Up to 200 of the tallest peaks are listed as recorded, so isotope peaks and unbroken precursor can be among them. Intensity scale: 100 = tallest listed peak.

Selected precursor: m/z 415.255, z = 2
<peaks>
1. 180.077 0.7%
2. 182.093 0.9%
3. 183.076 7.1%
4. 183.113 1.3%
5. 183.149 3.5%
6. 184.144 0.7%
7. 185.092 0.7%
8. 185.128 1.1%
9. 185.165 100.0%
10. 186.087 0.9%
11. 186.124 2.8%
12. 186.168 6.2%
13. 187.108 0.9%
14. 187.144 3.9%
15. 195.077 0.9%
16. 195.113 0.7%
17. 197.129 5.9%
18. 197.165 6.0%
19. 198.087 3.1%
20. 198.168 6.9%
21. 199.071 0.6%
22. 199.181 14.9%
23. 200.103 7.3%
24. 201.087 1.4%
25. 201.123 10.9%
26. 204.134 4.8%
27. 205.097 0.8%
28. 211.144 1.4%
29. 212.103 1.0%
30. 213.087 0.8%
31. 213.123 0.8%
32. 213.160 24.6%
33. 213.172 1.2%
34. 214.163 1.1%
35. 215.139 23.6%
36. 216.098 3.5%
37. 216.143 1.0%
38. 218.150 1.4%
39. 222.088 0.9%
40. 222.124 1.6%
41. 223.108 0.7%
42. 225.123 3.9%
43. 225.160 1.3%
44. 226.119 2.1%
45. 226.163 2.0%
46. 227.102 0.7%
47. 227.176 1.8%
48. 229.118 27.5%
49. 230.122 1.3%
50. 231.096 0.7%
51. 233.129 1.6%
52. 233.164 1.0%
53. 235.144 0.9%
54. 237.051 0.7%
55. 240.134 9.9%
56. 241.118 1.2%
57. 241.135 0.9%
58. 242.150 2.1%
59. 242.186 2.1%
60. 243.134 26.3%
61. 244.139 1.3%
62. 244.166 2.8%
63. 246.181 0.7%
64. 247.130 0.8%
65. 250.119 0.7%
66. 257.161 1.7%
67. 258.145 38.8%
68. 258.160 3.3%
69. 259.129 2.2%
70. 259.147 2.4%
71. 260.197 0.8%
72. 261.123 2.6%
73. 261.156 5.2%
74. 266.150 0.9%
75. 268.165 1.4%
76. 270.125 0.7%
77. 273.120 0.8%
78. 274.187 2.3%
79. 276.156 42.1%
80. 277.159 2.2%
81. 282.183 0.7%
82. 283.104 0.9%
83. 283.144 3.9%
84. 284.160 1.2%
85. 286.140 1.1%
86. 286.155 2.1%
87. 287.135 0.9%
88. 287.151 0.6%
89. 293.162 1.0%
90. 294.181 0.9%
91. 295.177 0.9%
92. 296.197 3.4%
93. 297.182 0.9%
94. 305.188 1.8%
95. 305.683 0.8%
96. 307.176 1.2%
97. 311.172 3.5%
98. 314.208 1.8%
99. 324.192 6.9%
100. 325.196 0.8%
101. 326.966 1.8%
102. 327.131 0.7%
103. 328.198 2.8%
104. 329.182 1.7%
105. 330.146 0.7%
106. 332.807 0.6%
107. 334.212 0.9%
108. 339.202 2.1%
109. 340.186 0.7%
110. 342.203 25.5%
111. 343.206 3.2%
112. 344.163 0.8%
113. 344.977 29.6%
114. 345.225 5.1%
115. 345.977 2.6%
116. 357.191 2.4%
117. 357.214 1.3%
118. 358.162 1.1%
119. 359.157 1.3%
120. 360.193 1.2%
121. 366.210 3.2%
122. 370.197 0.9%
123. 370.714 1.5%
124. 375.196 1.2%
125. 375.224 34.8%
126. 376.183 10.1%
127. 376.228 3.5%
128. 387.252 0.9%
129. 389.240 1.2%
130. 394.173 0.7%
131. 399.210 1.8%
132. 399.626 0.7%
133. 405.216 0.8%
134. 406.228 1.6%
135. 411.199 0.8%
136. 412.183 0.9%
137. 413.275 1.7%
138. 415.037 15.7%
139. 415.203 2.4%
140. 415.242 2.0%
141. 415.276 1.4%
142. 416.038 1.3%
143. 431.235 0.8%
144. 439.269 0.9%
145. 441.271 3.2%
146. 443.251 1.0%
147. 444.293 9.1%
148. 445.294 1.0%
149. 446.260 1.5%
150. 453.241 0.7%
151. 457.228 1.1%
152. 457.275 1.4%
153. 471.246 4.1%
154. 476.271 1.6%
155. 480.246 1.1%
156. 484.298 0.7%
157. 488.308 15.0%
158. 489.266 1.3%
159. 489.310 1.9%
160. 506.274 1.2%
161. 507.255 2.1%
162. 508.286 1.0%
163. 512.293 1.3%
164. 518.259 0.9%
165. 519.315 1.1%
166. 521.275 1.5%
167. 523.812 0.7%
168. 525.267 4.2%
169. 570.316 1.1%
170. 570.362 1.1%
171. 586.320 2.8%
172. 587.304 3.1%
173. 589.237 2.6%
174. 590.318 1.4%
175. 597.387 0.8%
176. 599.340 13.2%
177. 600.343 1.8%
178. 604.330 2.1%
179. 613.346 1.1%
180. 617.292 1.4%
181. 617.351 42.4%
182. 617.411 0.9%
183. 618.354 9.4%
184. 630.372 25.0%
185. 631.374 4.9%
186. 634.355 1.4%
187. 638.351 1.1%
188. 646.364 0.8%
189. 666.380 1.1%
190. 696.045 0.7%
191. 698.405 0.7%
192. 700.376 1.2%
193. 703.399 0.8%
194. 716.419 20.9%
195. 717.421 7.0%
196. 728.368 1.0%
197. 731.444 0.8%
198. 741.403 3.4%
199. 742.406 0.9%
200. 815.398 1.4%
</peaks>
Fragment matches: 185.165 a2 | 186.168 a2 iso1 | 201.123 internal-VE-CO | 213.160 b2 | 214.163 b2 iso1 | 215.139 internal-EI-CO | 216.143 internal-EI-CO iso1 | 225.123 internal-EI-H2O | 229.118 internal-VE | 230.122 internal-VE iso1 | 243.134 internal-EI | 244.139 internal-EI iso1 | 258.145 y2-H2O | 259.129 y2-NH3 | 259.147 y2-H2O iso1 | 276.156 y2 | 277.159 y2 iso1 | 314.208 a3 | 324.192 b3-H2O | 325.196 b3-H2O iso1 | 342.203 b3 | 343.206 b3 iso1 | 357.214 y3-H2O | 375.224 y3 | 376.228 y3 iso1 | 441.271 internal-VEIV | 471.246 internal-EIVE | 488.308 y4 | 489.310 y4 iso1 | 599.340 y5-H2O | 600.343 y5-H2O iso1 | 617.351 y5 | 618.354 y5 iso1 | 698.405 y6-H2O | 716.419 y6 | 717.421 y6 iso1
Candidates:
1) LVEIVEK (50%)
2) IVELVEK (50%)
The I/L forms fit the peaks equally well.

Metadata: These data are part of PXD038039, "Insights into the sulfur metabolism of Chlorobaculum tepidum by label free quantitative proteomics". Source organism: Chlorobaculum tepidum TLS. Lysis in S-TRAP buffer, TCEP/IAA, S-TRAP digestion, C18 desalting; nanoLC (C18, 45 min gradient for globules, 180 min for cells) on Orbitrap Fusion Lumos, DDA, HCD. Sample conditions: material: whole cell lysate; time: 40 hours post incubation. The digesting enzyme was trypsin. MS2 fragmentation method: HCD.